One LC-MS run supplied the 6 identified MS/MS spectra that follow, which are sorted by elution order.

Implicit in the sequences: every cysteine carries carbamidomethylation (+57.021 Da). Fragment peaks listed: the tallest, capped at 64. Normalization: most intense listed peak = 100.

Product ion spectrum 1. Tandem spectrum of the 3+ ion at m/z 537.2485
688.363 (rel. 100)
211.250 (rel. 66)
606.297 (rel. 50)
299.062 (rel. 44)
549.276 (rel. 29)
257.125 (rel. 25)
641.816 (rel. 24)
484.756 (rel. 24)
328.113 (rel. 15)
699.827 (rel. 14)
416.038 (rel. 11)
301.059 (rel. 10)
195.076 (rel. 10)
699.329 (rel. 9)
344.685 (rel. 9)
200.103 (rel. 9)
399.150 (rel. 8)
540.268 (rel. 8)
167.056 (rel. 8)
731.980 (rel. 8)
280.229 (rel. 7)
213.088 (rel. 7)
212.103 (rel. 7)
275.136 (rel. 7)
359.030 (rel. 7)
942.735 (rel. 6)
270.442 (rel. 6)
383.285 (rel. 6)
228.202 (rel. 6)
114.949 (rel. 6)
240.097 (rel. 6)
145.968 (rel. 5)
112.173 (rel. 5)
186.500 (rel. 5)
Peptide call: [-17.0265]-QTDANENSAHDIRR
Assignment confidence: strong
Runners-up: n/a
Modifications: cyclisation to pyroglutamate on the N-terminus
Intensity explained: 35%
Bond coverage: 5 of 13
Protein: Phycobilisome 8.9 kDa linker polypeptide, phycocyanin-associated, rod (cpcD, P73202)
Residues: 29-42
Stretches of unproven order: Q1-T2, N7-R14
Peak identities:
- y8++, 484.756
- y9++, 549.276
- y10++, 606.297
- y11++, 641.816
- y12++, 699.329
- b2, 213.088
- b3, 328.113
- b4, 399.150
- y9-H2O++, 540.268
- b2-H2O, 195.076
- y12++ 13C, 699.827

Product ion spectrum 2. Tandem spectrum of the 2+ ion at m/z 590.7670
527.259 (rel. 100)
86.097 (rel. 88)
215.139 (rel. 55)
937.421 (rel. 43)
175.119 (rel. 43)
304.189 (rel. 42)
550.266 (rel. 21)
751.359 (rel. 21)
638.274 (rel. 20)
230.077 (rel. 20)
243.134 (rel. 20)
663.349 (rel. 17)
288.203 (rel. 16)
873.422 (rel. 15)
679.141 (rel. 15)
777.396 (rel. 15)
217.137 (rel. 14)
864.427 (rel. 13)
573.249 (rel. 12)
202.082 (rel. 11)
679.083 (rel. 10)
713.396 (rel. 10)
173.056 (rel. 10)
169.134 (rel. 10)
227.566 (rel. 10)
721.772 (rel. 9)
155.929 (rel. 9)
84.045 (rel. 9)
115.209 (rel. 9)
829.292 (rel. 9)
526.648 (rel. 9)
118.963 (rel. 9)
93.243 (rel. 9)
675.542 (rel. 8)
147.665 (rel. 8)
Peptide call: DGGSSNLM[+15.9949]DLR
Assignment confidence: very strong
Runners-up: n/a
Modifications: oxidation on M8
Intensity explained: 36%
Bond coverage: 8 of 10
Protein: Cation or drug efflux system protein (slr0794, Q55935)
Residues: 153-163
Stretches of unproven order: D1-G2, M8-D9
Peak identities:
- y1, 175.119
- y2, 288.203
- y4, 550.266
- y5, 663.349
- y6, 777.396
- y7, 864.427
- b2, 173.056
- b3, 230.077
- y6-CH4SO, 713.396
- a3, 202.082
- imm(L/I), 86.097

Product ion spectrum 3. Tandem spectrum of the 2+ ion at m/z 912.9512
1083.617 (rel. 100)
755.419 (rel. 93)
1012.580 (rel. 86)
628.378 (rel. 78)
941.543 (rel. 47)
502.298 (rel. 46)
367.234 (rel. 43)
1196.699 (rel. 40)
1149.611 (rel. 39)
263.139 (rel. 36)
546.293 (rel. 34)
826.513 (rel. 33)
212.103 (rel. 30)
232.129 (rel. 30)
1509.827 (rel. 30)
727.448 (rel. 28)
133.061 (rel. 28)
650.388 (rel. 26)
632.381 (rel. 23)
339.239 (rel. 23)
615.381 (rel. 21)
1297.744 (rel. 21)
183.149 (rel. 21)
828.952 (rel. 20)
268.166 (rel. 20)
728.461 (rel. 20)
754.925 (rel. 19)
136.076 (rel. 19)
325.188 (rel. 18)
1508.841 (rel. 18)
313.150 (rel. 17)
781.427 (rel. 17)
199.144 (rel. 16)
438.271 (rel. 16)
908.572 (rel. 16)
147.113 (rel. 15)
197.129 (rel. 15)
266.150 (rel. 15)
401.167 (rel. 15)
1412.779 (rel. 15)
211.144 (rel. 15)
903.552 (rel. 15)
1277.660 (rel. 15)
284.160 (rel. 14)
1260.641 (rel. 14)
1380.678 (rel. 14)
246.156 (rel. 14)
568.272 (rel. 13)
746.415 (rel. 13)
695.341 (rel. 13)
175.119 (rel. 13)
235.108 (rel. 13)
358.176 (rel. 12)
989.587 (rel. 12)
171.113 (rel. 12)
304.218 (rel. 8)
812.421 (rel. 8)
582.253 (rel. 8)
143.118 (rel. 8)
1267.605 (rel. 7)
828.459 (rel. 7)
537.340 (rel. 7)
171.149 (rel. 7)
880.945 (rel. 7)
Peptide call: DGIDFQCNFLLGGQIK
Assignment confidence: strong
Runners-up: n/a
Modifications: only the fixed ones
Intensity explained: 14%
Bond coverage: 9 of 15
Protein: Sll0069 protein (sll0069, Q55137)
Residues: 106-121
Stretches of unproven order: D1-D4, G12-I15
Peak identities:
- y1, 147.113
- y5, 502.298
- y6, 615.381
- y7, 728.461
- y8++, 438.271
- y9, 989.587
- y10, 1149.611
- y11, 1277.660
- b4, 401.167
- y11-NH3, 1260.641

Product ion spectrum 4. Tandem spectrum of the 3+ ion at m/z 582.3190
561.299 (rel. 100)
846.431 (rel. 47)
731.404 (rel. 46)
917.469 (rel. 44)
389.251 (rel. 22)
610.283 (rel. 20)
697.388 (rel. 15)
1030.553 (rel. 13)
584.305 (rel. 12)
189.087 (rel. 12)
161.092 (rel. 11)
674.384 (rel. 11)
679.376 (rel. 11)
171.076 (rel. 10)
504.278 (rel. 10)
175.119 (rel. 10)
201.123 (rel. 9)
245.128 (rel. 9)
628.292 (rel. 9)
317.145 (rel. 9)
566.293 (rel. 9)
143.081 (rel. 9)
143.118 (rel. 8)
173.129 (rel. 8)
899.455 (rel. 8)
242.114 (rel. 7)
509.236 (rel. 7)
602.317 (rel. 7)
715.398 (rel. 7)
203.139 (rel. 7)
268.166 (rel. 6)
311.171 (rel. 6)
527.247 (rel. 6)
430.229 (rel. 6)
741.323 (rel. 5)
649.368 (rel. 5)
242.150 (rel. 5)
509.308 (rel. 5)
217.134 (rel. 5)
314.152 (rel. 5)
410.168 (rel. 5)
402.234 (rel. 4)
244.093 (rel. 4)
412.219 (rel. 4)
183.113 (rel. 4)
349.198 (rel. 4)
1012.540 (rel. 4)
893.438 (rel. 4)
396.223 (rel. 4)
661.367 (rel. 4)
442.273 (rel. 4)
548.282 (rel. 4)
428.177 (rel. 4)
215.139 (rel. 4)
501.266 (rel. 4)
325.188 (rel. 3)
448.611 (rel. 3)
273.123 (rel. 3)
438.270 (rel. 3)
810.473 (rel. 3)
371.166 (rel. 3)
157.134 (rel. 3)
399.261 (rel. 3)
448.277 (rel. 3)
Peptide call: STAGIATLLADGIGDTIR
Assignment confidence: very strong
Runners-up: n/a
Modifications: none
Intensity explained: 68%
Bond coverage: 14 of 17
Protein: 4-hydroxy-3-methylbut-2-en-1-yl diphosphate synthase (ferredoxin) (ispG, P73672)
Residues: 262-279
Stretches of unproven order: S1-T2, A3-G4, T16-I17
Peak identities:
- y1, 175.119
- y3, 389.251
- y4, 504.278
- y5, 561.299
- y6, 674.384
- y7, 731.404
- y8, 846.431
- y9, 917.469
- y10, 1030.553
- b2, 189.087
- b4, 317.145
- b5, 430.229
- b6, 501.266
- b7, 602.317
- b8, 715.398
- y9-H2O, 899.455
- y10-H2O, 1012.540
- b2-H2O, 171.076
- b3-H2O, 242.114
- b5-H2O, 412.219
- b7-H2O, 584.305
- b8-H2O, 697.388
- b9-H2O, 810.473
- a2, 161.092
- a5, 402.234
- internal-TL, 215.139
- internal-AGI, 242.150
- internal-ADG, 244.093
- internal-IATL, 399.261

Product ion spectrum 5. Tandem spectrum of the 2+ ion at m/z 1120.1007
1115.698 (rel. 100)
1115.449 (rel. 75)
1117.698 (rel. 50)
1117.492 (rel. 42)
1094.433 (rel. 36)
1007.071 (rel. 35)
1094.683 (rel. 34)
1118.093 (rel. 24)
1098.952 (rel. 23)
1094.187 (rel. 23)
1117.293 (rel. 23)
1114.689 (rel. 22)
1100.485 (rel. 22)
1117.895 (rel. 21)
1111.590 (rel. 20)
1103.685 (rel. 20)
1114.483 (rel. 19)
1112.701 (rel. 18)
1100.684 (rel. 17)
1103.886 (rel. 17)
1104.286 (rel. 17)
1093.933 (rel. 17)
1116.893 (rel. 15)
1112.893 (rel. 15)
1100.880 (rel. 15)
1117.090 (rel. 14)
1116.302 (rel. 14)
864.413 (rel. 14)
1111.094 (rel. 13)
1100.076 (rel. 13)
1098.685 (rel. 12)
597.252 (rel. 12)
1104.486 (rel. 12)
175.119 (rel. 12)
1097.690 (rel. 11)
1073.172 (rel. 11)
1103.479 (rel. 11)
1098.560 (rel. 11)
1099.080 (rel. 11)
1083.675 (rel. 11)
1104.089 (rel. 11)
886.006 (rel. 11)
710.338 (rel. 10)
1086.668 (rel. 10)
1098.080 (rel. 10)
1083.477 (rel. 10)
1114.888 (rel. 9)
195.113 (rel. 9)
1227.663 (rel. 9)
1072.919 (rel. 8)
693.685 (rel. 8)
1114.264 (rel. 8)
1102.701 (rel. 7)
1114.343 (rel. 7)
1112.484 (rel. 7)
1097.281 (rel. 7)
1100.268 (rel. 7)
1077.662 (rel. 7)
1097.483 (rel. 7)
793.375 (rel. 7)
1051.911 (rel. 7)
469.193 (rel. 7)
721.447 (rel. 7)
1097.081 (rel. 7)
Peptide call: [-17.0265]-QDLEQLTAIATVEEILASRR
Assignment confidence: strong
Runners-up: n/a
Modifications: cyclisation to pyroglutamate on the N-terminus
Intensity explained: 14%
Bond coverage: 5 of 19
Protein: MorR protein (morR, P72730)
Residues: 194-213
Stretches of unproven order: Q1-D2, L3-E4, T7-R19
Peak identities:
- y1, 175.119
- y16++, 886.006
- y18++, 1007.071
- b4, 469.193
- b5, 597.252
- b6, 710.338
- y11-NH3, 1227.663
- b7-H2O, 793.375
- b8-H2O, 864.413
- parent-H2O++, 1111.094
- parent-NH3++, 1111.590

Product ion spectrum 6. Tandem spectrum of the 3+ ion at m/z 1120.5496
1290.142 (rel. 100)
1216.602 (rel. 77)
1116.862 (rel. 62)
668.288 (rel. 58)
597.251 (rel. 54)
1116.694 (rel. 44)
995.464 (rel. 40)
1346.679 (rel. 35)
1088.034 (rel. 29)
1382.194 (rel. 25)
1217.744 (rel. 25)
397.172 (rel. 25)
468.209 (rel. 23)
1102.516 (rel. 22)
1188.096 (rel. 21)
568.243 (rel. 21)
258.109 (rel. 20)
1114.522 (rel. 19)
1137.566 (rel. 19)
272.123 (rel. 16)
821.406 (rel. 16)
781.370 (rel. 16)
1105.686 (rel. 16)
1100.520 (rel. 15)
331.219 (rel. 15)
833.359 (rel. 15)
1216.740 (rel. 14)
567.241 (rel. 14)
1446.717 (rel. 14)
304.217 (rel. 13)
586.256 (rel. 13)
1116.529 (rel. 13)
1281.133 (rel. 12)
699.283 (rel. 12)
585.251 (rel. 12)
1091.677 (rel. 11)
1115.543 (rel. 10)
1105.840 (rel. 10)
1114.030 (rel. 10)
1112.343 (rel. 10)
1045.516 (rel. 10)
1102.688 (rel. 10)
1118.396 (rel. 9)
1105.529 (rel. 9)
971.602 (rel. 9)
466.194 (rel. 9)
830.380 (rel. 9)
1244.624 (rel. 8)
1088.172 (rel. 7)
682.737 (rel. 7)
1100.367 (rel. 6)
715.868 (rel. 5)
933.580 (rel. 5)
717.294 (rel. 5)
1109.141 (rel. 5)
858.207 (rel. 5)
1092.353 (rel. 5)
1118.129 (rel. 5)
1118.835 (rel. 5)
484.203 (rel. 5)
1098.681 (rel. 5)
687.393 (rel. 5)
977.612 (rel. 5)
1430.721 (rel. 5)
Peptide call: [-17.0265]-QVGEAEAIFGTVTTQEVADAVEAATNQSLDRR
Assignment confidence: strong
Runners-up: n/a
Modifications: cyclisation to pyroglutamate on the N-terminus
Intensity explained: 49%
Bond coverage: 11 of 31
Protein: Large ribosomal subunit protein bL9 (rplI, P42352)
Residues: 87-118
Stretches of unproven order: Q1-E4, T13-D19, A20-D30
Peak identities:
- y2, 331.219
- y13, 1430.721
- y13++, 715.868
- y20++, 1088.034
- y21++, 1137.566
- y22++, 1188.096
- y23++, 1216.602
- y24++, 1290.142
- y25++, 1346.679
- y26++, 1382.194
- y27++, 1446.717
- b4, 397.172
- b5, 468.209
- b6, 597.251
- b7, 668.288
- b8, 781.370
- y24-H2O++, 1281.133
- internal-QE, 258.109
- internal-AEA, 272.123

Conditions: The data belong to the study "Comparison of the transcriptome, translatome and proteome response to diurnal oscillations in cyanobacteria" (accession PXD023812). The sample under study is from Synechocystis sp. PCC 6803 substr. GT-I. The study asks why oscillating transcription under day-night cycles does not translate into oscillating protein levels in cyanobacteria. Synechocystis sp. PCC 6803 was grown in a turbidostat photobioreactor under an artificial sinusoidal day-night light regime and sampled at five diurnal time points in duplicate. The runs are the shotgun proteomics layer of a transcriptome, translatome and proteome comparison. Bead-beating lysis in 8 M urea/TEAB, DTT/CAA reduction-alkylation, Lys-C then trypsin digestion, C18 Sep-Pak cleanup; nanoLC on 50 cm C18 column, 90 min gradient, Q Exactive HF data-dependent Top 8 acquisition. The sample: strain: PCC 6803 substrain GT-I; material: cells; medium: BG-11; setting: turbidostat photobioreactor, artificial day-night light regime, 7% CO2. The proteins had been digested by trypsin. Data were collected with HCD fragmentation on Q Exactive HF.